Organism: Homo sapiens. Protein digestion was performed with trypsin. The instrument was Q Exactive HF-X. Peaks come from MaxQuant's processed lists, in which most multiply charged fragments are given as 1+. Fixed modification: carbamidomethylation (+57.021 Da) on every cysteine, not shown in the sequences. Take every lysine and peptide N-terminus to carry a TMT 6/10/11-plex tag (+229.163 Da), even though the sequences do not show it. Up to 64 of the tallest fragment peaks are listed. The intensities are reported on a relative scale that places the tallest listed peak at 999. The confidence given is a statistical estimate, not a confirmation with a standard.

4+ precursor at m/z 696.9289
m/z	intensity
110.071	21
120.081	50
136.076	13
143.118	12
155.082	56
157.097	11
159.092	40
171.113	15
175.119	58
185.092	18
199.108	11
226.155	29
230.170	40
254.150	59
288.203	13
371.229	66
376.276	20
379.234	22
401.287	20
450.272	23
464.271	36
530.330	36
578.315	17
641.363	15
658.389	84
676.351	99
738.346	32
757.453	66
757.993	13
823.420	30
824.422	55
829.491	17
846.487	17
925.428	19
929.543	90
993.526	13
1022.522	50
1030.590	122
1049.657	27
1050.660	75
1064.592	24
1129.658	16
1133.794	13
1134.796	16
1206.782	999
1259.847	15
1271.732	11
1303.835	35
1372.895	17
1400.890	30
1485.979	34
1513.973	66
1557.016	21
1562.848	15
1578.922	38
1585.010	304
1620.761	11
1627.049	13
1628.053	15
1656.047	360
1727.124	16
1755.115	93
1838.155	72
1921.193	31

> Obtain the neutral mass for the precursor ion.
From (m/z − 1.00728) × 4 we get 2783.686 Da.

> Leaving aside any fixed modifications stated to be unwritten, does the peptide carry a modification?
No, none to report.

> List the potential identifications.
FKKDPPLAAVTTAVQELLR
Confidence: 0.99

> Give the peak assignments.
m/z 120.081: immonium F
m/z 143.118: AV-CO internal
m/z 171.113: AV internal
m/z 175.119: y1
m/z 230.170: whole tag
m/z 288.203: y2
m/z 379.234: y6²⁺
m/z 401.287: y3
m/z 450.272: PPLAA internal
m/z 530.330: y4
m/z 641.363: y5-NH3
m/z 658.389: y5
m/z 757.453: y6
m/z 929.543: y8
m/z 1030.590: y9
m/z 1129.658: y10
m/z 1206.782: b4
m/z 1271.732: y12
m/z 1303.835: b5
m/z 1372.895: a6
m/z 1400.890: b6
m/z 1485.979: a7
m/z 1513.973: b7
m/z 1557.016: a8
m/z 1578.922: y15
m/z 1585.010: b8
m/z 1628.053: a9
m/z 1656.047: b9
m/z 1727.124: a10
m/z 1755.115: b10
m/z 1838.155: b11-H2O

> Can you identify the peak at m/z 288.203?
The ion at m/z 288.203 is y2, corresponding to the last 2 residues (LR), charge 1+.

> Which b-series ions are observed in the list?
b4, b5, b6, b7, b8, b9 and b10.

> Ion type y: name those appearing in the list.
y1, y2, y3, y4, y5, y6, y8, y9, y10, y12 and y15.

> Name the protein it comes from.
Superkiller complex protein 2 (SKIC2, Q15477), residues 952 to 970.